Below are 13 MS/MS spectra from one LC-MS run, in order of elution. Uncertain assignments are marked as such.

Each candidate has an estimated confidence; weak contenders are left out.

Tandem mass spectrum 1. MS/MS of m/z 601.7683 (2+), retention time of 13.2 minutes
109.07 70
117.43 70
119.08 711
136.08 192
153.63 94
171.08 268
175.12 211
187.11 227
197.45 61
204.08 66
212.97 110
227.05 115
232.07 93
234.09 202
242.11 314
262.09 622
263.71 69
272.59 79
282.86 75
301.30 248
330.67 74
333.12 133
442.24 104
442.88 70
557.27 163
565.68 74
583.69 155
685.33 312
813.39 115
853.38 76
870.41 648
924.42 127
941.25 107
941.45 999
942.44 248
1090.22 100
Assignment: TC[Carbamidomethyl]AGQQDN[Ammonia-loss]GIR
ID confidence: 0.70
Not ruled out: none found
Labelled peaks: y1 (175.12), internal-C[Carbamidomethyl]A (232.07), a2 (234.09), b2 (262.09), b3 (333.12), y4 (442.24), y5 (557.27), y6 (685.33), y7 (813.39), y8-17 (853.38), y8 (870.41), y9-17 (924.42), y9 (941.45)

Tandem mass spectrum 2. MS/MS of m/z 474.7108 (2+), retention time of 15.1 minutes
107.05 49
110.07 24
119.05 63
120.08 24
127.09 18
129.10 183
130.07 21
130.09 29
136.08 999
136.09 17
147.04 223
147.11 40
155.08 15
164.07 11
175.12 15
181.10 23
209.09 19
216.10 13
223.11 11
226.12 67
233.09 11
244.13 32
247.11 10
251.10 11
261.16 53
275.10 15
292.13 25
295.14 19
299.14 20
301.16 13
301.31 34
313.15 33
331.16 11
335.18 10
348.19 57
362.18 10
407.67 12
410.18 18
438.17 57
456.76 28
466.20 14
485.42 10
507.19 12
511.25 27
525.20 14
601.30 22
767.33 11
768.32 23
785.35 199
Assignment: YQ[Ammonia-loss]YYSNK
ID confidence: 0.60
Not ruled out: none found
Labelled peaks: y1-18 (129.10), y1-17 (130.09), imm. Y (136.08), y1 (147.11), internal-YS-28 (223.11), internal-YS-18 (233.09), y2-17 (244.13), a2 (247.11), internal-YS (251.10), y2 (261.16), b2 (275.10), y3-17 (331.16), y3 (348.19), a3 (410.18), b3 (438.17), precursor-17(2+) (466.20), y4 (511.25), internal-Q[Ammonia-loss]YYS (525.20), y6-17 (768.32), y6 (785.35)

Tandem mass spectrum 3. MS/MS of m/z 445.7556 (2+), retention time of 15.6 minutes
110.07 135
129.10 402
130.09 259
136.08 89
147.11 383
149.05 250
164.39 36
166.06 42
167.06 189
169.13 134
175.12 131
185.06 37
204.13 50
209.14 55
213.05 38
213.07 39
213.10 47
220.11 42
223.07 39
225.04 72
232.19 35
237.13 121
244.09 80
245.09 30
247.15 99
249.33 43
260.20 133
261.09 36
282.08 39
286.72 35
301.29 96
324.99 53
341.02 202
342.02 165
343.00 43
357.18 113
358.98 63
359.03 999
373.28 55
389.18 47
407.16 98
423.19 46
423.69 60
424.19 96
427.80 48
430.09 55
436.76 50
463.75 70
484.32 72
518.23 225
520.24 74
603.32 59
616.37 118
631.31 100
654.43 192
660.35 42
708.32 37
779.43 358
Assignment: no reliable match

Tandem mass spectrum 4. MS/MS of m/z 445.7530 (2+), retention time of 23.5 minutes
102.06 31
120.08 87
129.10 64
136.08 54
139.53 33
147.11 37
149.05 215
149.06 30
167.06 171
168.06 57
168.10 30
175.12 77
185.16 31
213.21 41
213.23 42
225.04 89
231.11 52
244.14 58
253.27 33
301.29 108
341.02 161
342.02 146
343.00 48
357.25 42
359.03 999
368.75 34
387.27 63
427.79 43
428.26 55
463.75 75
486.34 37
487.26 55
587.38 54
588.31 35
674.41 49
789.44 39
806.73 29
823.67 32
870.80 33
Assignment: TDSTVLVR
ID confidence: 0.90
Not ruled out: none found
Labelled peaks: y1 (175.12), y3 (387.27), y4 (486.34), y5 (587.38), y6 (674.41), y7 (789.44)

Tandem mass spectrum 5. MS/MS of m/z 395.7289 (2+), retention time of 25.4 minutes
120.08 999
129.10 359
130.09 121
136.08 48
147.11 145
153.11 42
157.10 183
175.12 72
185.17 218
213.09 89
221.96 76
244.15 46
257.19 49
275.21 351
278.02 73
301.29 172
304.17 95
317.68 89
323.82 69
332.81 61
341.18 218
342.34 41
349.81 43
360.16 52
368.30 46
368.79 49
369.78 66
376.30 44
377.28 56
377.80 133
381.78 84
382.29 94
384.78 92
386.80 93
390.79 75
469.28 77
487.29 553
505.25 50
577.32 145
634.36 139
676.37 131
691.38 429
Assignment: VGFN[Deamidated]PKK
ID confidence: 0.65
Not ruled out: VGFPN[Deamidated]KK (confidence 0.30)
Labelled peaks, taking the likeliest candidate: imm. F (120.08), a2 (129.10), y1-17 (130.09), y1 (147.11), b2 (157.10), internal-N[Deamidated]P (213.09), y4(2+) (244.15), y2 (275.21), b3 (304.17), y5(2+) (317.68), internal-N[Deamidated]PK (341.18), internal-FN[Deamidated]P (360.16), y4-18 (469.28), y4 (487.29), y5 (634.36), y6 (691.38)

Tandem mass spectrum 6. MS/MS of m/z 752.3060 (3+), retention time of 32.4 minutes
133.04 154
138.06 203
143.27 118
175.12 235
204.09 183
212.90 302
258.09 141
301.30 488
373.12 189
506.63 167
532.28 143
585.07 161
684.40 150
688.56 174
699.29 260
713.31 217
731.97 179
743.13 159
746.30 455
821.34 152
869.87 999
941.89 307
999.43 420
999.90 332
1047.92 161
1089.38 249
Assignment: C[Carbamidomethyl]PDGSPSEC[Carbamidomethyl]HEHADC[Carbamidomethyl]VLER
ID confidence: 0.90
Not ruled out: none found
Labelled peaks: a1 (133.04), y1 (175.12), b2 (258.09), b3 (373.12), y11(2+) (713.31), precursor-18(3+) (746.30), y13(2+) (821.34), y14(2+) (869.87), y16(2+) (941.89), y18(2+) (1047.92)

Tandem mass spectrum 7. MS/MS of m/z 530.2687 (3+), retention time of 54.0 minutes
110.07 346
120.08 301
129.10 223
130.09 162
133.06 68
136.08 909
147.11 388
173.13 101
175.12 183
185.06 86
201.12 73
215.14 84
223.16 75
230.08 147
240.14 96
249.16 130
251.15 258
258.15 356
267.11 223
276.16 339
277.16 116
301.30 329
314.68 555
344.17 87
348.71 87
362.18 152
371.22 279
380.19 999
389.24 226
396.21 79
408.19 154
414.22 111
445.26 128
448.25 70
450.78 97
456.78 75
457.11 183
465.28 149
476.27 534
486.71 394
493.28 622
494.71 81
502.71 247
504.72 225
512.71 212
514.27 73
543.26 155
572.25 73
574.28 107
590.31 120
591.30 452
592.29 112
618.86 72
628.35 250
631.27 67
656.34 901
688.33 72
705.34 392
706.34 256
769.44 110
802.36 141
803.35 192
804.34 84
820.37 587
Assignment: LEHLYLN[Deamidated]NN[Deamidated]SIEK
ID confidence: 0.50
Not ruled out: LEHLYLNN[Deamidated]N[Deamidated]SIEK (confidence 0.35); LEHLYLN[Deamidated]N[Deamidated]NSIEK (confidence 0.15)
Labelled peaks, taking the likeliest candidate: imm. H (110.07), y1-18 (129.10), y1-17 (130.09), imm. Y (136.08), y1 (147.11), internal-SI-28 (173.13), internal-SI (201.12), a2 (215.14), internal-HL-28 (223.16), internal-N[Deamidated]N (230.08), internal-LY-28 (249.16), internal-HL (251.15), y2-18 (258.15), internal-EH (267.11), y2 (276.16), internal-LY (277.16), y6-18(2+) (344.17), b3-18 (362.18), b3 (380.19), y3 (389.24), internal-HLY (414.22), a4 (465.28), y4 (476.27), b4 (493.28), internal-EHLY (543.26), y5-17 (574.28), y5 (591.30), a5 (628.35), b5 (656.34), y6 (705.34), b6 (769.44), y7-18 (802.36), y7-17 (803.35), y7 (820.37)

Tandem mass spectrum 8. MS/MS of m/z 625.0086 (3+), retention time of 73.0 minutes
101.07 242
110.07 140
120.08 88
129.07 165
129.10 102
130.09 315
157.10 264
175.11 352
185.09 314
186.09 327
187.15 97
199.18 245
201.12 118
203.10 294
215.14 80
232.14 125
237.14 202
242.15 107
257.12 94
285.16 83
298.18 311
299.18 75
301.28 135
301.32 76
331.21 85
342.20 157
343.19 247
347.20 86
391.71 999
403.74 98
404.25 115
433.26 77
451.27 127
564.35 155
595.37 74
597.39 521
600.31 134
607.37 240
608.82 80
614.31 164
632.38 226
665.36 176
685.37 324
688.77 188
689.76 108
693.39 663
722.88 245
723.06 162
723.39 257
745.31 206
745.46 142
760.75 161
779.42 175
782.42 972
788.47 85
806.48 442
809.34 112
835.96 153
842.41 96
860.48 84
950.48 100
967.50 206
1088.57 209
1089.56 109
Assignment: TTLLDLQNNDISELRK
ID confidence: 0.99
Not ruled out: none found
Labelled peaks: imm. Q (101.07), y1-18 (129.10), y1-17 (130.09), a2 (175.11), b2-18 (185.09), b2 (203.10), b3-18 (298.18), internal-LLD (342.20), y10-17(2+) (600.31), y10(2+) (608.82), y5 (632.38), y11(2+) (665.36), y12(2+) (722.88), y6 (745.46), y13(2+) (779.42), y14(2+) (835.96), y7 (860.48), y9 (1088.57)

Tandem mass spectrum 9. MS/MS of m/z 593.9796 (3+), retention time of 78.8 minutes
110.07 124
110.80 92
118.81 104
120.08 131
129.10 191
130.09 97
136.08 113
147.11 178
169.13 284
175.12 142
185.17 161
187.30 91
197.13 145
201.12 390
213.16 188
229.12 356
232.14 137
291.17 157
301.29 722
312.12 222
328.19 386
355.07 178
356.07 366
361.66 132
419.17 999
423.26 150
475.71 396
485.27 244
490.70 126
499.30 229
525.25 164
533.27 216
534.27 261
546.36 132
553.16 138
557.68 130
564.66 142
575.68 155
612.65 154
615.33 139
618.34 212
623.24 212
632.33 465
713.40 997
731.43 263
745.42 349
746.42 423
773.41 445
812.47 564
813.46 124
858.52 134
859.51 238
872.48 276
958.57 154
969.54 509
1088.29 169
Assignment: C[Pyro-carbamidomethyl]REGHVDLVLLVDGSK
ID confidence: 0.70
Not ruled out: none found
Labelled peaks: imm. H (110.07), y1-18 (129.10), y1-17 (130.09), y1 (147.11), y3 (291.17), b5(2+) (312.12), internal-VDL (328.19), b6(2+) (361.66), b7(2+) (419.17), b8(2+) (475.71), b9(2+) (525.25), y6 (618.34), b5 (623.24), y7 (731.43)

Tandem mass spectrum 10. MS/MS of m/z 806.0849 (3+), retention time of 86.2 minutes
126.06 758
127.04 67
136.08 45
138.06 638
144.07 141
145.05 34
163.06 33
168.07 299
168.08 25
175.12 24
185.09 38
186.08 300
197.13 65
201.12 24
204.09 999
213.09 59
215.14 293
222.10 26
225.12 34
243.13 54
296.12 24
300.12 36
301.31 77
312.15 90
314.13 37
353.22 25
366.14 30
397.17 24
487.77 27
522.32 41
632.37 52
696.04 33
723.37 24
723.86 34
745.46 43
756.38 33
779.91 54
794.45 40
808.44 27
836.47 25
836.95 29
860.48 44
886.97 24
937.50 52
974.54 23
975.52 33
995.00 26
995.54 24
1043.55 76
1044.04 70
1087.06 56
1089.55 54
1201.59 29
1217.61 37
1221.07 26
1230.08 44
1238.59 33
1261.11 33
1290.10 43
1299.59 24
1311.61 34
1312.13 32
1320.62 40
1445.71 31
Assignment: EISPDTTLLDLQN[Deamidated]NDISELRK selected as M+1
ID confidence: 0.90
Not ruled out: none found
Labelled peaks: a2 (215.14), b2-18 (225.12), b2 (243.13), b3-18 (312.15), y8(2+) (487.77), y5 (632.37), y12(2+) (723.37), y6 (745.46), y13(2+) (779.91), y7 (860.48), y15(2+) (886.97), y16(2+) (937.50), y8 (974.54), y17(2+) (995.00), y18(2+) (1043.55), y19(2+) (1087.06), y9 (1089.55), y10 (1217.61), y12 (1445.71)

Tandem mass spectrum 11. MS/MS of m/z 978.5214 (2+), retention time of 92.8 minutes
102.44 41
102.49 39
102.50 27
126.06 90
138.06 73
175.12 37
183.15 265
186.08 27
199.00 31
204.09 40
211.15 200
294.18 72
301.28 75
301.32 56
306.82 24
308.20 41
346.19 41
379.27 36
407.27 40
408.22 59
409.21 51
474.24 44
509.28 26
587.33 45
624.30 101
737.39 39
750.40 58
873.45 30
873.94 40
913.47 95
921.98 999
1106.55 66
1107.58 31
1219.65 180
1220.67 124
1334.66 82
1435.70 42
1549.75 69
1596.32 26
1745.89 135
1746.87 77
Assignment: IPPVNTN[Deamidated]LENLYLQGNR
ID confidence: 0.95
Not ruled out: none found
Labelled peaks: y1 (175.12), a2 (183.15), b2 (211.15), internal-PPV (294.18), b3 (308.20), y3 (346.19), a4 (379.27), b4 (407.27), internal-PPVN (408.22), y4 (474.24), internal-PPVNT (509.28), y5 (587.33), internal-PPVNTN[Deamidated] (624.30), b7 (737.39), y6 (750.40), y15(2+) (873.45), y16-17(2+) (913.47), y16(2+) (921.98), y9 (1106.55), y10 (1219.65), y11 (1334.66), y12 (1435.70), y13 (1549.75), y15 (1745.89)

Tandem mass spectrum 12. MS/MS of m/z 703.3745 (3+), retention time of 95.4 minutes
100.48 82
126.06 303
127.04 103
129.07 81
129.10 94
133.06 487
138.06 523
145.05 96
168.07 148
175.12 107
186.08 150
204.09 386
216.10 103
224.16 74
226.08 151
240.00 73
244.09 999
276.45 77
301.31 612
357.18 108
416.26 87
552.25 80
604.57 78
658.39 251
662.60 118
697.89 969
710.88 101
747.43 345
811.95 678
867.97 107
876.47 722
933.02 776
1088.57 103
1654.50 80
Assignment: N[Deamidated]QLEEVPSALPRN[Deamidated]LEQLR
ID confidence: 0.65
Not ruled out: NQ[Deamidated]LEEVPSALPRN[Deamidated]LEQLR (confidence 0.20)
Labelled peaks, taking the likeliest candidate: y1 (175.12), a2 (216.10), b2-18 (226.08), b2 (244.09), b3 (357.18), y3 (416.26), y5 (658.39), y12(2+) (697.89), y13(2+) (747.43), y14(2+) (811.95), y15(2+) (876.47), y16(2+) (933.02)

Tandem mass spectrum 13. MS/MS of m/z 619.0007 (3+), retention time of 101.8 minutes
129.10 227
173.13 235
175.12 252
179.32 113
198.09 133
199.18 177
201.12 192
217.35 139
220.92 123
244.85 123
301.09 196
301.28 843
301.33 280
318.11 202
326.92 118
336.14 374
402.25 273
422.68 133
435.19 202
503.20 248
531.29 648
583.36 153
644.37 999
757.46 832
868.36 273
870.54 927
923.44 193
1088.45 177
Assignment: KDLSSTLWHAAIEINR selected as M+1
ID confidence: 0.65
Not ruled out: none found
Labelled peaks: y1 (175.12), y3 (402.25), b5 (531.29), y5 (644.37)

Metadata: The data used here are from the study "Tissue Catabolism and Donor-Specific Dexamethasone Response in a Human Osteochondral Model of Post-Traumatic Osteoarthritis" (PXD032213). The sample originates from Homo sapiens. Conditions of this sample: material: articular cartilage; clinical group: normal (Collins grade 0-1); treatment: no treatment; time: 21 days culture; medium: low-glucose phenol red-free DMEM. Digest: trypsin. Fragmentation: HCD; instrument: Q Exactive HF-X.